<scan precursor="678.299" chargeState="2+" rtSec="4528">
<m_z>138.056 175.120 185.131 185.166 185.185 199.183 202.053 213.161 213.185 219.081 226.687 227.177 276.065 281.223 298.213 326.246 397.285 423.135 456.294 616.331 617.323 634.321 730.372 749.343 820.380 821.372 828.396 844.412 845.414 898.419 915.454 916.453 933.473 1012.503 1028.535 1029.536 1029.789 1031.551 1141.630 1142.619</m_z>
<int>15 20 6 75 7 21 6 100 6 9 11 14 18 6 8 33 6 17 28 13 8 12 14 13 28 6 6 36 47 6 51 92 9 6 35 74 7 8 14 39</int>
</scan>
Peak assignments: 175.12 y1 +R; 634.32 y6; 749.34 y7 +D; 820.38 y8 +A; 933.47 y9 +L; 276.07 b2 +C(cam)D; 423.14 b3 +F; 915.45 y9-H2O; 916.45 y9-NH3
Assignment: C(cam)DFLADSSGLDR - secure, 99%
Formula: C55H86N16O22S; Monoisotopic mass: 1354.5823 Da; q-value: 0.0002; Protein's organism: Homo sapiens; Precursor neutral mass: 1354.583 Da; Order not shown by the fragments: C1-D2, S7-D11
Another precursor seems to contribute: LVILANNC(cam)PALR [z=2] - 213.16 b2; 326.25 b3; 456.29 y4; 730.37 y6; 844.41 y7; 1028.54 y9

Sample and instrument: Organism of origin: Homo sapiens. Protein digestion was performed with trypsin. How were the spectra acquired? On Orbitrap Exploris 480, using HCD.